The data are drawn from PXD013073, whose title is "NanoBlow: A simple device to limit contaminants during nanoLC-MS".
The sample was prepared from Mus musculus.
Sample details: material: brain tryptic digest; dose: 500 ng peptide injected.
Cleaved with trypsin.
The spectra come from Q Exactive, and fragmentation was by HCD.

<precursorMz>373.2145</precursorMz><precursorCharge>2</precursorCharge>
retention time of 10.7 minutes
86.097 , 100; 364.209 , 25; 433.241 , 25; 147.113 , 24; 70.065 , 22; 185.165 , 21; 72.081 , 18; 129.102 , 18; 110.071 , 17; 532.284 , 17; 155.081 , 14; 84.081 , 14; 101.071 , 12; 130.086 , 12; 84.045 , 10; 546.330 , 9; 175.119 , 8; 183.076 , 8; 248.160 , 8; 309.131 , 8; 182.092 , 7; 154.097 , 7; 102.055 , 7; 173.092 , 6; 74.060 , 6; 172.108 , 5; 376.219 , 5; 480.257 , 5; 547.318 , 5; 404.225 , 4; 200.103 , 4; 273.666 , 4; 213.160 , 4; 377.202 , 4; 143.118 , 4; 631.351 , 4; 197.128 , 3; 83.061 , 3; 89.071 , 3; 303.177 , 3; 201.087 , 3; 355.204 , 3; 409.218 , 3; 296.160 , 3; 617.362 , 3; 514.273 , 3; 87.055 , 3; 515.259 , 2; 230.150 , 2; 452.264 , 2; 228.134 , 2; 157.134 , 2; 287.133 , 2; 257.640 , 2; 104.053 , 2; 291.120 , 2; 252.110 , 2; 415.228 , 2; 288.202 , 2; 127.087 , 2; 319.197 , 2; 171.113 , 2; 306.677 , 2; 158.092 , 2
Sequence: QALGGATK 99%
Modified residues: none
Theoretical neutral mass: 744.4130 Da
Mass error: +1.9 ppm
Backbone bonds with an ion: 7 of 7
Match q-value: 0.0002
Precursor neutral mass: 744.414 Da
Residues the ladder does not order: none
What each peak is:
y1+ 147.113
y2+ 248.160
y3+ 319.197
y4+ 376.219
y5+ 433.241
y6+ 546.330
y6++ 273.666
y7+ 617.362
b2+ 200.103
y1-H2O+ 129.102
y1-NH3+ 130.086
y2-H2O+ 230.150
y5-H2O+ 415.228
b2-H2O+ 182.092
b2-NH3+ 183.076
b3-NH3+ 296.160
b5-H2O+ 409.218
b6-H2O+ 480.257
a1+ 101.071
a2+ 172.108
parent-H2O++ 364.209
LG-CO internal 143.118
AT-H2O internal 155.081
LG internal 171.113
AT internal 173.092
LGG internal 228.134
GGAT internal 287.133
imm T 74.060
imm Q-NH3 84.045
imm K-NH3 84.081
imm L/I 86.097